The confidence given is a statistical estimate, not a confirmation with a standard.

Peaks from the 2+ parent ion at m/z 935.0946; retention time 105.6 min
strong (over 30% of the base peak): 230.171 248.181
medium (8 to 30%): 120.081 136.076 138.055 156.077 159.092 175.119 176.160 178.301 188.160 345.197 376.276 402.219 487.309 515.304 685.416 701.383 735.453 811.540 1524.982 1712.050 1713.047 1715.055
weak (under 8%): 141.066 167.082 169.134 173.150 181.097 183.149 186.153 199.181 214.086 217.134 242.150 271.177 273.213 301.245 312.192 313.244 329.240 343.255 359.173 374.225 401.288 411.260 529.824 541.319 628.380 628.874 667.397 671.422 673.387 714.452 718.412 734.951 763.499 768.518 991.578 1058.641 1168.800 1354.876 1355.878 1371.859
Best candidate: [TMT6plex]-DGIWK[TMT6plex]PTLVILR
Match confidence: 99%
Formula: C83[13C]8H151N19[15N]2O20
Calculated mass: 1868.1653 Da
Mass error: +5.0 ppm
Explained intensity: 44%
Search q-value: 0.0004
Measured neutral mass: 1868.175 Da
Residues the ladder does not order: P6-T7
Matched peaks: 175.119: y1 +R; 401.288: y3 +IL; 811.540: y7; 1168.800: y8 +K[TMT6plex]; 1354.876: y9 +W; 1524.982: y11 +GI; 345.197: b1 +[TMT6plex]-D; 402.219: b2 +G; 515.304: b3 +I; 701.383: b4 +W; 1058.641: b5 +K[TMT6plex]; 628.874: b7++ +PT; 685.416: b8++ +L; 734.951: b9++ +V; 271.177: y2-NH3; 374.225: a2; 487.309: a3; 673.387: a4; 312.192: int. PTL; 411.260: int. PTLV; 714.452: int. GIWK[TMT6plex]; 159.092: imm. W; 230.171: tag ion; 1355.878: y9 13C

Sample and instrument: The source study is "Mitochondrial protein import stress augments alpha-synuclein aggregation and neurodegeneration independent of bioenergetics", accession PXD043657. Derived from Mus musculus. Conditions of this sample: material: spinal cord, Triton X-100 insoluble fraction; extract: 0.5% Triton X-100 insoluble fraction. Cleavage enzyme: trypsin. Recorded on Orbitrap Fusion Lumos.